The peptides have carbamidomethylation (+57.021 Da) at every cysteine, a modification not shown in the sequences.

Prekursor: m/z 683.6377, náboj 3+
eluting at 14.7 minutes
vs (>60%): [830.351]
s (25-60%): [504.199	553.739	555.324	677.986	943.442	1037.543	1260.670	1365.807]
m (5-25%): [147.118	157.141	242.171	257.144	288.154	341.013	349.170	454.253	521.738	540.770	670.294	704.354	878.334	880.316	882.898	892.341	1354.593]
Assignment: EHSHHSYEVLCDTAAHR, 90%
PTMs: only the fixed ones
Explained intensity: 33%
Backbone bonds with an ion: 4 of 16
Peak identities: y4 at 454.253; b8++ at 504.199; b9++ at 553.739; y7 at 830.351; y15-H2O++ at 882.898; y8 at 943.442

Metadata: Sampled organism(s): Opisthorchis viverrini. Sample conditions: material: extracellular vesicles pelleting at 15,000 g (microvesicles); extract: EV cargo (luminal) proteins. Digestion of the proteins employed trypsin. Acquisition was done on TripleTOF 6600.